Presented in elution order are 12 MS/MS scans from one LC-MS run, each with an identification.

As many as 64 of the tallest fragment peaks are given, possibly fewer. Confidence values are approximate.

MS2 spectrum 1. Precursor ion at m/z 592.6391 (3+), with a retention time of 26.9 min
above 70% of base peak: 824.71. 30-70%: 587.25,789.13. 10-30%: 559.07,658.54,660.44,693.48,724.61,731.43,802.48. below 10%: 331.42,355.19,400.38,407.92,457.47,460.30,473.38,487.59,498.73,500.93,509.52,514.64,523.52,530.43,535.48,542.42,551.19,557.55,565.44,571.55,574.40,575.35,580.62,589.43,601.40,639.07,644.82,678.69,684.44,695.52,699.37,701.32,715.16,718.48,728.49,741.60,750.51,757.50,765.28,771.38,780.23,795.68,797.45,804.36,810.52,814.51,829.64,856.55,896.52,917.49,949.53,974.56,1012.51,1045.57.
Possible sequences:
- KAEGDRAVFAAAEEGVR, probability 0.99
Chemical formula: C75H122N24O26
Measured neutral mass: 1774.895 Da
Ions assigned:
mz,ion
824.71,y_16 2+
789.13,y_15 2+
724.61,y_14 2+
660.44,y_6
731.43,y_7
802.48,y_8
559.07,b_11 2+
523.52,b_10 2+
949.53,y_9
460.30,y_4
589.43,y_5
974.56,b_9
1045.57,b_10
728.49,b_7

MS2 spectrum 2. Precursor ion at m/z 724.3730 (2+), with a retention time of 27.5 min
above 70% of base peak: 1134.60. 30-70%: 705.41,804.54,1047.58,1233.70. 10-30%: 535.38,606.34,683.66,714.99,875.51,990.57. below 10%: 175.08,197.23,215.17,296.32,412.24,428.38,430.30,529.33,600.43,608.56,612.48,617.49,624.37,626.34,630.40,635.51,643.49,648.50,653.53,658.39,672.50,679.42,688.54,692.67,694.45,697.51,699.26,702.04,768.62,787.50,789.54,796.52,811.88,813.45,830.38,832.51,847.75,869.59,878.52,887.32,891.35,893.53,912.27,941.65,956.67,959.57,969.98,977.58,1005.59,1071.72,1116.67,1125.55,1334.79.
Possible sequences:
- LTVSGDAVVASEGSR, probability 0.99
Chemical formula: C59H102N18O24
Measured neutral mass: 1446.731 Da
Ions assigned:
mz,ion
1134.60,y_12
705.41,y_7
1047.58,y_11
1233.70,y_13
804.54,y_8
875.51,y_9
606.34,y_6
990.57,y_10
535.38,y_5
626.34,b_7-H2O
1116.67,y_12-H2O
296.32,b_3-H2O
430.30,a_5 or y_4-H2O
215.17,b_2
175.08,y_1
617.49,y_13 2+
787.50,y_8-NH3
197.23,b_2-H2O
1334.79,y_14

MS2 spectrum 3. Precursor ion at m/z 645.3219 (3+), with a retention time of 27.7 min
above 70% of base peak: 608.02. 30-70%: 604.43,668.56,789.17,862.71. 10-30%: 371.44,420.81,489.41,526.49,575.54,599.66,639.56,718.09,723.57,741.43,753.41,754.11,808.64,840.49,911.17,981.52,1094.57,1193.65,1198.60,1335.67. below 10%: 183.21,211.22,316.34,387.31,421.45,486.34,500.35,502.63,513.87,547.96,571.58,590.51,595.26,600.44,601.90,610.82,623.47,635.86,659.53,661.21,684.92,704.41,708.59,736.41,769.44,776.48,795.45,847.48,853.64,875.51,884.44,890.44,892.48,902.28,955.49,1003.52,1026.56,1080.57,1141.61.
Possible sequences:
- LPFAAVHGDADVHDGGVTR, probability 0.99
Chemical formula: C84H128N26O27
Measured neutral mass: 1932.944 Da
Ions assigned:
mz,ion
608.02,y_18 3+
668.56,y_13 2+
862.71,y_17 2+
789.17,y_16 2+
604.43,y_6
420.81,y_8 2+
718.09,y_14 2+
1198.60,y_12
911.17,y_18 2+
371.44,y_7 2+
1094.57,b_11
489.41,y_5
741.43,y_7
575.54,y_17 3+
753.41,y_15 2+
1193.65,b_12
639.56,precursor-H2O 3+
526.49,y_16 3+
1335.67,y_13
723.57,b_14 2+
840.49,y_8
513.87,y_10 2+
1026.56,y_10
736.41,b_7
547.96,b_11 2+
500.35,b_5
1141.61,y_11
890.44,b_9-H2O
955.49,y_9
853.64,y_17-H2O 2+
659.53,y_13-H2O 2+
183.21,a_2
211.22,b_2

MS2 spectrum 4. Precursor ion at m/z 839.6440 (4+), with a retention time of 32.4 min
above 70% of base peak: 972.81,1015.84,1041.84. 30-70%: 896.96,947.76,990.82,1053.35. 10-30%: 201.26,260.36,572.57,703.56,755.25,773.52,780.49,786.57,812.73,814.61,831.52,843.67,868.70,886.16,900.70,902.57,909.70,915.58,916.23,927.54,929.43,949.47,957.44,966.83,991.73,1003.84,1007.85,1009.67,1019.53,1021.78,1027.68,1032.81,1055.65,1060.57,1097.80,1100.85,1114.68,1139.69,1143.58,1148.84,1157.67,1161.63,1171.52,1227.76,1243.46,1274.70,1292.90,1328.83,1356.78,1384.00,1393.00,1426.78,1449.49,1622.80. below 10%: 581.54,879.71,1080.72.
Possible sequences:
- AEFRGPDESATLTSTGIDSSYDKFGYTFHR, probability 0.99
Chemical formula: C148H215N39O51
Measured neutral mass: 3354.547 Da
Ions assigned:
mz,ion
1015.84,b_28 3+
1041.84,y_18 2+
990.82,y_17 2+
947.76,y_16 2+
896.96,y_15 2+
966.83,b_27 3+
916.23,b_18-H2O 2+
1161.63,b_11
1143.58,b_11-H2O
1227.76,y_22 2+
1060.57,b_10
927.54,y_7
902.57,b_8
780.49,y_6
1148.84,y_20 2+
1003.84,y_27 3+ or b_20-NH3 2+
201.26,b_2
1055.65,y_8
868.70,y_14 2+
773.52,b_7
1274.70,b_12
1449.49,b_27 2+
1426.78,y_26 2+
1622.80,y_13
581.54,b_11 2+

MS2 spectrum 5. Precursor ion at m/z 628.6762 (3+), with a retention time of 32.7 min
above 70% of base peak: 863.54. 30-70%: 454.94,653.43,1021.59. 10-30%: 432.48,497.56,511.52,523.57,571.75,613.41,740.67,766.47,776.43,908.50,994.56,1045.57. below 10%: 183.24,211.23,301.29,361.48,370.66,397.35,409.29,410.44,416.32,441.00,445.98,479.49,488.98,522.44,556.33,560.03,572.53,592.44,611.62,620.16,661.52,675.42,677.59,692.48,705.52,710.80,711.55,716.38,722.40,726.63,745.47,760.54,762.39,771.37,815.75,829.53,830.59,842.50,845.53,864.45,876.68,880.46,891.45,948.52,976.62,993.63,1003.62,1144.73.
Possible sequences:
- KGQTHSTPAIPIMLAYR, probability 0.90
Chemical formula: C84H138N24O23S
Measured neutral mass: 1883.007 Da
Ions assigned:
mz,ion
863.54,y_7
1021.59,b_10
454.94,b_9 2+
653.43,y_5
908.50,b_9
432.48,y_7 2+
766.47,y_6
511.52,b_10 2+
522.44,y_4
976.62,y_8
845.53,y_7-H2O
864.45,y_7 M+1
488.98,y_8 2+
1144.73,y_10
722.40,b_7-H2O
560.03,b_11 2+
891.45,b_9-NH3
397.35,b_4-H2O
1003.62,b_10-H2O
409.29,y_3

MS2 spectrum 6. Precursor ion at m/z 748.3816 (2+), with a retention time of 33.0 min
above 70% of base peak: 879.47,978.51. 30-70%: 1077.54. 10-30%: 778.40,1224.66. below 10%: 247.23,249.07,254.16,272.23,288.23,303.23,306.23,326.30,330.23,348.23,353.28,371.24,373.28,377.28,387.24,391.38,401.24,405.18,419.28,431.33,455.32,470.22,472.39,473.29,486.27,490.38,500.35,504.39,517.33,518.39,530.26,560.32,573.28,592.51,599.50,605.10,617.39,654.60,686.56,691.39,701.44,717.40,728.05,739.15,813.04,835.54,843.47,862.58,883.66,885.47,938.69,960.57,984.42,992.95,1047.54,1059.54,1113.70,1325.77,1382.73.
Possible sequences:
- LGTFVVTSMEQGAR, probability 0.99
Chemical formula: C64H106N18O21S
Measured neutral mass: 1494.749 Da
Ions assigned:
mz,ion
978.51,y_9
879.47,y_8
1077.54,y_10
778.40,y_7
1224.66,y_11
691.39,y_6
490.38,a_5
500.35,b_5-H2O
518.39,b_5
401.24,b_4-H2O
560.32,y_5
431.33,y_4
960.57,y_9-H2O
419.28,b_4
272.23,b_3
254.16,b_3-H2O
1059.54,y_10-H2O
391.38,a_4
1382.73,y_13
599.50,b_6-H2O
303.23,y_3
617.39,b_6
1047.54,b_10-H2O

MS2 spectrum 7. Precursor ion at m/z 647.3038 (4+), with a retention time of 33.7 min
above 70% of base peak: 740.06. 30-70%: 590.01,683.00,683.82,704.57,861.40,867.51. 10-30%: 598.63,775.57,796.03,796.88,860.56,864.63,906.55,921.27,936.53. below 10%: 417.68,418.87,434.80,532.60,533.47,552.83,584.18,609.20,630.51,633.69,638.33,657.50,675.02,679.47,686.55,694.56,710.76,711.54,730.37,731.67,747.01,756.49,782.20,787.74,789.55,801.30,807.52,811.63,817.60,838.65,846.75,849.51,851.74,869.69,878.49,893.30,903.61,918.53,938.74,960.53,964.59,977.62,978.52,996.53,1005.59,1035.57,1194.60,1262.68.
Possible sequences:
- C[+57.0215]THEEVFGPHVALLEYDGDIER, probability 0.99
Chemical formula: C113H168N30O38S
Measured neutral mass: 2585.186 Da
Ions assigned:
mz,ion
704.57,y_6
683.00,b_12 2+
867.51,y_7
860.56,b_15 2+
796.03,b_14 2+
730.37,y_19 3+ or b_13-H2O 2+
849.51,y_7-H2O
903.61,b_7
996.53,y_8
960.53,b_8
756.49,b_6
657.50,b_5
1194.60,b_10

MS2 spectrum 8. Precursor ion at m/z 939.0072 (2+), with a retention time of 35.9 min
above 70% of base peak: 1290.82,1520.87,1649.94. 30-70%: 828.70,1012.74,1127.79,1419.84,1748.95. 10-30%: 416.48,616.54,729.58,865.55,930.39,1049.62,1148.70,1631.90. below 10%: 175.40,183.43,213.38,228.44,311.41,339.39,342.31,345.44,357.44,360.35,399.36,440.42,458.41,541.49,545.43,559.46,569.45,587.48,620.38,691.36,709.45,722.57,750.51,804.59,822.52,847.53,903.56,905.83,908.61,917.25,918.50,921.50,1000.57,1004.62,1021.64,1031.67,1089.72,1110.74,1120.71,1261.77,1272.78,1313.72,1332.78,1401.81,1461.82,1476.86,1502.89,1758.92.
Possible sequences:
- KVETEYDAIVLAEAGLR, probability 0.99
Chemical formula: C83H137N21O28
Measured neutral mass: 1876.000 Da
Ions assigned:
mz,ion
1290.82,y_12
1649.94,y_15
1520.87,y_14
1127.79,y_11
1012.74,y_10
1419.84,y_13
828.70,y_8
1748.95,y_16
729.58,y_7
930.39,precursor-H2O 2+
1631.90,y_15-H2O
616.54,y_6
1049.62,b_9
865.55,b_7
416.48,y_4
1148.70,b_10
587.48,b_5
357.44,b_3
750.51,b_6
545.43,y_5
1401.81,y_13-H2O
569.45,b_5-H2O
1261.77,b_11
339.39,b_3-H2O
1502.89,y_14-H2O
1021.64,a_9
918.50,b_8-H2O
722.57,a_6
440.42,b_4-H2O
559.46,a_5
847.53,b_7-H2O
458.41,b_4
908.61,a_8
1031.67,b_9-H2O
1332.78,b_12
175.40,y_1
1110.74,y_11-NH3
1461.82,b_13
1120.71,a_10
399.36,y_4-NH3
345.44,y_3
1272.78,y_12-H2O

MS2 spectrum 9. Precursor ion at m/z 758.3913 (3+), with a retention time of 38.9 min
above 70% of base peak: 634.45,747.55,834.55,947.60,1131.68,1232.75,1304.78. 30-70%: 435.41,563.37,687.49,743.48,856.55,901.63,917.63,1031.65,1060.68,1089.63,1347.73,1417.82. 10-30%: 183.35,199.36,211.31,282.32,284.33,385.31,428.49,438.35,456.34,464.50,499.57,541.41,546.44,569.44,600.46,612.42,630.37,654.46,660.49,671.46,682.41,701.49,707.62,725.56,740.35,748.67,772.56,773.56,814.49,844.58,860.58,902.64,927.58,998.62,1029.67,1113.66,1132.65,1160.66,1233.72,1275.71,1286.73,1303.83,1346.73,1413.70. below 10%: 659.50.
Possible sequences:
- IIGAADAMLAADAGDGLLAQPYR, probability 0.99
Chemical formula: C99H161N27O32S
Measured neutral mass: 2272.152 Da
Ions assigned:
mz,ion
747.55,y_6
634.45,y_5
1089.63,y_10
435.41,y_3
1417.82,y_14
917.63,y_8
743.48,b_8
563.37,y_4
856.55,b_9
1275.71,y_12
1413.70,b_16
927.58,b_10
284.33,b_3
546.44,y_4-NH3
1113.66,b_12
1160.66,y_11
541.41,b_6
612.42,b_7
464.50,b_10 2+
748.67,y_6 M+1
282.32,y_4 2+
860.58,y_7
998.62,b_11
707.62,b_16 2+
199.36,a_2
1346.73,y_13

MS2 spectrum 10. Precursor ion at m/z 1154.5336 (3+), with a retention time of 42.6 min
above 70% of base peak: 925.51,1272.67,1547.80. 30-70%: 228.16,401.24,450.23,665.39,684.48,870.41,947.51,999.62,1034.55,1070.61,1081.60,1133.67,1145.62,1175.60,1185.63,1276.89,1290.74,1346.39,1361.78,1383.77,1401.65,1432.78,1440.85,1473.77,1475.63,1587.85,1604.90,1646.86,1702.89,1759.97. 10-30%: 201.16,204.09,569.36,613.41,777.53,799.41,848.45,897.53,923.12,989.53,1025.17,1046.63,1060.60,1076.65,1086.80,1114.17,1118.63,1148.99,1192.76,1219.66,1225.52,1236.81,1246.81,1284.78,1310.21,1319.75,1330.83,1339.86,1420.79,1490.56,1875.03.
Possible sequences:
- DLGDISVAAFRSEADVIDDAESDAEADAYFVGK, probability 0.99
Chemical formula: C149H225N37O58
Measured neutral mass: 3460.579 Da
Ions assigned:
mz,ion
1272.67,y_12
1547.80,b_15
1361.78,b_13
401.24,b_4
1401.65,y_13
1646.86,b_16
1432.78,b_14
1185.63,y_11
1702.89,y_16
1070.61,y_10
1759.97,b_17
450.23,y_4
870.41,y_8
1346.39,y_25 2+
1145.62,b_11
684.48,y_6
1587.85,y_15
999.62,y_9
613.41,y_5
799.41,y_7
201.16,a_2
1875.03,b_18
1148.99,precursor-H2O 3+
204.09,y_2
1086.80,b_21-H2O 2+
989.53,b_10

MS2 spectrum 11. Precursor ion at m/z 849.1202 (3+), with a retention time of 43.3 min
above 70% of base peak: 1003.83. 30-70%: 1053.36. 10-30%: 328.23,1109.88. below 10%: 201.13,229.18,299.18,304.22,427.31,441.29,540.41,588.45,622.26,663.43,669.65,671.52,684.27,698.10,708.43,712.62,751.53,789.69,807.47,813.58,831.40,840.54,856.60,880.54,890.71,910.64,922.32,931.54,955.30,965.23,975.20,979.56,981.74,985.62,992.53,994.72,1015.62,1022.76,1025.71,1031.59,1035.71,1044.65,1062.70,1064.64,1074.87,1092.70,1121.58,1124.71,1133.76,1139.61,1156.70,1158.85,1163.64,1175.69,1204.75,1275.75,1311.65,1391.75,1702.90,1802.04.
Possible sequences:
- DLVIVPETTSLSDLLVQFRDER, probability 0.90
Chemical formula: C112H185N29O38
Measured neutral mass: 2544.339 Da
Ions assigned:
mz,ion
1003.83,y_17 2+
1053.36,y_18 2+
1109.88,y_19 2+
328.23,b_3
994.72,y_17-H2O 2+
441.29,b_4
229.18,b_2
890.71,y_15 2+
1121.58,b_20 2+
304.22,y_2
1175.69,y_9
955.30,y_16 2+
789.69,y_13 2+
1062.70,y_8
201.13,a_2
931.54,y_7-H2O
540.41,b_5

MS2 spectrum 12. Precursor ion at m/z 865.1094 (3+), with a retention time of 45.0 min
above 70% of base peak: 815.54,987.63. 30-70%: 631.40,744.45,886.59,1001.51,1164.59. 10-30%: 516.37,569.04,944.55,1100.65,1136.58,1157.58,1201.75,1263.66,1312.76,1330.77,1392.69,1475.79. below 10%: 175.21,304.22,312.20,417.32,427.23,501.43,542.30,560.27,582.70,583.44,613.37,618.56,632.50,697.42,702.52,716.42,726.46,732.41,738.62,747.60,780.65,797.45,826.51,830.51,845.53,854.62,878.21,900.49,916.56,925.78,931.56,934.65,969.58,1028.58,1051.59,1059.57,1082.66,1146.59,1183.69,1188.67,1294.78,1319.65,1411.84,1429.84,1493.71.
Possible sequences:
- SFHSTAIAEGYVETLTAALDVIER, probability 0.99
Chemical formula: C115H181N29O39
Measured neutral mass: 2592.306 Da
Ions assigned:
mz,ion
987.63,y_9
815.54,y_7
886.59,y_8
744.45,y_6 or b_7
1164.59,b_11
1001.51,b_10
631.40,y_5
1330.77,y_12
1201.75,y_11
1100.65,y_10
1263.66,b_12
944.55,b_9
516.37,y_4
1392.69,b_13
1312.76,y_12-H2O
1136.58,a_11 or b_22-H2O 2+
1475.79,b_14-H2O
738.62,b_14-H2O 2+
1429.84,y_13
501.43,b_10 2+
747.60,b_14 2+
1183.69,y_11-H2O
845.53,b_16-H2O 2+
1493.71,b_14
560.27,b_5
969.58,y_9-H2O
1146.59,b_11-H2O
417.32,y_3
1082.66,y_10-H2O
1411.84,y_13-H2O
716.42,a_7
854.62,b_16 2+
175.21,y_1
542.30,b_5-H2O
304.22,y_2

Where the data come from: Experimental condition: run type: fraction series; organism: Candidatus Nanohaloarchaeum antarcticus with Halorubrum lacusprofundi (enrichment co-culture); material: cells (whole cell protein extract); extract: SDS-PAGE gel slice, in-gel trypsin digest; fraction: gel slice 52-95 kDa. The digesting enzyme was trypsin. These spectra were measured on Orbitrap Fusion Lumos. Fragment m/z values are accurate only to about 0.5.